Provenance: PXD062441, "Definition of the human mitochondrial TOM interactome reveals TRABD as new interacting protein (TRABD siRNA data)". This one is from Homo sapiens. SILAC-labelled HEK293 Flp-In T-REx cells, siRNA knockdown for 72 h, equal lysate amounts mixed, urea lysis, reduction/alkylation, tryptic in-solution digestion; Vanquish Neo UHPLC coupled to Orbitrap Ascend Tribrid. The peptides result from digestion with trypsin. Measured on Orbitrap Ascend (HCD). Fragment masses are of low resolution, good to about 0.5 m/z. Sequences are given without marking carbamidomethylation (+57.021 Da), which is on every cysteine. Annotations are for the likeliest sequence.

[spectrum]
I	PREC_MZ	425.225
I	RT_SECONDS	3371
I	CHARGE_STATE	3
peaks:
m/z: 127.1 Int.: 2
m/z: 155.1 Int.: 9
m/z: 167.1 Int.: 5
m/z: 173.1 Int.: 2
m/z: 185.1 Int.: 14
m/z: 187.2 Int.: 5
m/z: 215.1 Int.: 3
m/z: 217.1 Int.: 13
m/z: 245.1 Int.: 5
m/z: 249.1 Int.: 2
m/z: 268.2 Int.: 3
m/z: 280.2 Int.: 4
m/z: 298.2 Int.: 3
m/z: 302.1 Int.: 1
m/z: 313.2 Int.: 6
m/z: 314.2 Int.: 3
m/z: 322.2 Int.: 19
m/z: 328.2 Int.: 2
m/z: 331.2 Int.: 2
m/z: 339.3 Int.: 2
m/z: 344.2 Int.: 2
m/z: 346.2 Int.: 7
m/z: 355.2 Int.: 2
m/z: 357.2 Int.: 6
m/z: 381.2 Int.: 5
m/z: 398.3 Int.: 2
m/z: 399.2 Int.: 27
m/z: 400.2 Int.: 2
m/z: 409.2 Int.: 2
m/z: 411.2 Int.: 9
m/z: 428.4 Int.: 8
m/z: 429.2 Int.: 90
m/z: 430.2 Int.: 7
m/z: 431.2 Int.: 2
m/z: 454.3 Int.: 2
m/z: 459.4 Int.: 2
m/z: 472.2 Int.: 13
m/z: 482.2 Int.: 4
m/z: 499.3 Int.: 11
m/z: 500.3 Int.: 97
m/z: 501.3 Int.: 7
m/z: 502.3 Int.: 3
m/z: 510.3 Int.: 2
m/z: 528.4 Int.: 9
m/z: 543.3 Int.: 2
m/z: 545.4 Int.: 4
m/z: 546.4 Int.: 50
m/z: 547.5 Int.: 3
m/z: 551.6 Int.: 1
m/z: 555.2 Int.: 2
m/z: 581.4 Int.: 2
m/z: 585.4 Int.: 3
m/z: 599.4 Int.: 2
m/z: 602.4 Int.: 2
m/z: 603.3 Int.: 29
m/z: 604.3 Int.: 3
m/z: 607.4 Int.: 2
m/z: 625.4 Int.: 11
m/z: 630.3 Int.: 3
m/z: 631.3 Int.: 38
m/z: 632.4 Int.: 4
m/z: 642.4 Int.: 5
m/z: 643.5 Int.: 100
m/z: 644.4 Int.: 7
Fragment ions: y1 185.1; y2 298.2; y3 399.2; y4 546.4; y5 643.5; y5++ 322.2; b3 429.2; b4 500.3; b5 631.3; y3-H2O 381.2; y4-H2O 528.4; y5-H2O 625.4; b3-H2O 411.2; a5 603.3; y3 isotope 400.2; b3 isotope 430.2; b4 isotope 501.3; y4 isotope 547.5; b5 isotope 632.4; y5 isotope 644.4
Candidates: {"R[Label:13C(6)15N(4)]FDAMPFTLR[Label:13C(6)15N(4)]": "99%"}
PTMs: a heavy SILAC label on R1 and a heavy SILAC label on R10
Molecular formula: C45[13C]12H88N8[15N]8O14S
Calculated monoisotopic mass: 1272.6552 Da
Backbone bonds with an ion: 7 of 9
Protein match: Proliferation-associated protein 2G4 (PA2G4, Q9UQ80)
Position in protein: 272-281
Taxon: Homo sapiens
Precursor neutral mass: 1272.653 Da
Residues the ladder does not order: R1-D3